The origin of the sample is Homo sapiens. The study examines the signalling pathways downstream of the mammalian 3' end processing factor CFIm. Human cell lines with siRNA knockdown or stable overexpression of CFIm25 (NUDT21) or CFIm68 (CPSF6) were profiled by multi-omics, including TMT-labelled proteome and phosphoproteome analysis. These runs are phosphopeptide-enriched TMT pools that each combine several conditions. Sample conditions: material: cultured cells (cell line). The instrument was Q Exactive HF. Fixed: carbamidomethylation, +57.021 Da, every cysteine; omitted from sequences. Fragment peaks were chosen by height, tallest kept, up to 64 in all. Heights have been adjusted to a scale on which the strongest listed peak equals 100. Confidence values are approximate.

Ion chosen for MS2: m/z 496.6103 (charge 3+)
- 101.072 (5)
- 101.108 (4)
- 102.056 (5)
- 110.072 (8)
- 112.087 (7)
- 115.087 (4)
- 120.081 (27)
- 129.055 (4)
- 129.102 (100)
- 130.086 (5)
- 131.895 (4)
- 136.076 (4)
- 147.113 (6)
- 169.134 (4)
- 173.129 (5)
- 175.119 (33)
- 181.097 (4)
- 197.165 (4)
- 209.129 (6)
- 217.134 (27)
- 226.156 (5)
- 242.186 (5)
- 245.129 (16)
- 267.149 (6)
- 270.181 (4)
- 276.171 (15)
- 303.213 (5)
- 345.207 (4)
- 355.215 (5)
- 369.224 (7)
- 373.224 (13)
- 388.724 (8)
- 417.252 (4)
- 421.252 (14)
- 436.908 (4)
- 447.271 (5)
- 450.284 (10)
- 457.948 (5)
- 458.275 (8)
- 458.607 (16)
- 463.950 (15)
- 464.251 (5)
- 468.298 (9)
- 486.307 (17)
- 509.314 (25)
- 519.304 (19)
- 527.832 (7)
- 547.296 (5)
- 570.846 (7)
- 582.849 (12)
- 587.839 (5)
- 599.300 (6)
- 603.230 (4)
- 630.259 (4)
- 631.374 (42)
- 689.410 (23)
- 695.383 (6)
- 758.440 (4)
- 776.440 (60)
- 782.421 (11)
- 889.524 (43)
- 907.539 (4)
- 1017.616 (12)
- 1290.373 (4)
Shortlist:
* KPFKLSGLS[Phospho]FKR (prob. 99%)
Molecular formula: C67H111N18O18P | Theoretical neutral mass: 1486.8061 Da | Explained intensity: 59% | Bonds covered: 5 of 11 | Protein match: MARCKS-related protein (MARCKSL1, P49006) | Residues: 96-107
Explained peaks: 101.11 [a_1]; 112.09 [R-NH3 immonium]; 120.08 [F immonium]; 175.12 [y_1]; 209.13 [b_2-NH3]; 217.13 [y_3-NH3²⁺]; 226.16 [b_2]; 242.19 [internal KL]; 245.13 [internal PF]; 276.17 [internal FK]; 303.21 [y_2]; 345.21 [y_6-H3PO4²⁺]; 355.22 [b_3-H2O]; 373.22 [b_3]; 388.72 [y_7-H3PO4²⁺]; 450.28 [y_3]; 463.95 [p-H3PO4³⁺]; 486.31 [internal PFKL]; 509.31 [y_9-H3PO4²⁺]; 519.30 [y_4-H3PO4]; 582.85 [y_10-H3PO4²⁺]; 631.37 [y_11-H3PO4²⁺]; 689.41 [y_6-H3PO4]; 776.44 [y_7-H3PO4]; 889.52 [y_8-H3PO4]; 1017.62 [y_9-H3PO4]